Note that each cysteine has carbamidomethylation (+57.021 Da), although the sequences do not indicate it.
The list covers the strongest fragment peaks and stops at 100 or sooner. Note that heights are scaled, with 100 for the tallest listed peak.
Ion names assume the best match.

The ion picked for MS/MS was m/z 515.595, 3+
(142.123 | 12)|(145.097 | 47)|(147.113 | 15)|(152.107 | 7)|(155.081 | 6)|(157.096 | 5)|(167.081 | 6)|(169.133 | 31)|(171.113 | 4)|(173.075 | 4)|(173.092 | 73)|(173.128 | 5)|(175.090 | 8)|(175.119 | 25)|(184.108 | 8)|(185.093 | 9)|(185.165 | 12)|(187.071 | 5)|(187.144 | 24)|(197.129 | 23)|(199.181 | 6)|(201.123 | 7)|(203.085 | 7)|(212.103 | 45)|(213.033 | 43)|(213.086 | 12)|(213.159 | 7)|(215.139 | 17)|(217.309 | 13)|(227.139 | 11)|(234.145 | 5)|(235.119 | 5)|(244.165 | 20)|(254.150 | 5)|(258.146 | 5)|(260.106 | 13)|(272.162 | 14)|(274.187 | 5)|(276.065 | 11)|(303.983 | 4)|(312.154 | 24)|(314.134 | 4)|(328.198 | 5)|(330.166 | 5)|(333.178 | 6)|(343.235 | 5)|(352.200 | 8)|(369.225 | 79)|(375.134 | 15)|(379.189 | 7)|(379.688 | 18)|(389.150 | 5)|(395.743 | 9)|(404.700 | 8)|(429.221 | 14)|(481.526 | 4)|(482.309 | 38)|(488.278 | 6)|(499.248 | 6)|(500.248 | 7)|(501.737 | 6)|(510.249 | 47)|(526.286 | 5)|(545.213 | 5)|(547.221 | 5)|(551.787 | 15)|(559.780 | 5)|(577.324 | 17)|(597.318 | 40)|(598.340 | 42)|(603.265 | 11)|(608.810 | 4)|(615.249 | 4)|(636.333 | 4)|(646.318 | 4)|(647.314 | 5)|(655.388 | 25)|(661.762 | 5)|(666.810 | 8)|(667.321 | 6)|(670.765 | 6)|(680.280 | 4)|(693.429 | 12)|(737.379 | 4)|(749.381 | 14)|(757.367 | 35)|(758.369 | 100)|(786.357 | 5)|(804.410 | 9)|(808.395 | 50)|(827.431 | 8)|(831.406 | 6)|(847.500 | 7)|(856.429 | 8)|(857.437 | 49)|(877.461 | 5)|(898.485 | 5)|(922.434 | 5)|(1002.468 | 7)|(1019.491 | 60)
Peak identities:
ion	m/z
y1 +K	147.113
y2 +S	234.145
y4 +HE	500.248
y7 +PNP	808.395
y7^2	404.700
y8 +N	922.434
y9 +P	1019.491
y9^2	510.249
y10^2 +V	559.780
b2 +LT	215.139
b3 +D	330.166
b5 +PV	526.286
b7 +PN	737.379
y3-18^2	173.092
y9-17	1002.468
y9-17^2	501.737
b2-18	197.129
b3-18	312.154
b12-18^2	647.314
a2	187.144
internal-TDP	314.134
Top hit: LTDPVPNPNPHESK (prob. 0.99)
Modified residues: none
Elemental formula: C67H105N19O23
Intensity explained: 26%
Stretches of unproven order: L1-T2, P8-P10, H11-E12

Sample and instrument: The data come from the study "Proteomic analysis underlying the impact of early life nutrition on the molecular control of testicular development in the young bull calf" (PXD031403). The sample derives from Bos taurus. Recorded for this sample: material: testes parenchyma. Digest: trypsin. MS instrument: Q Exactive | fragmentation: HCD.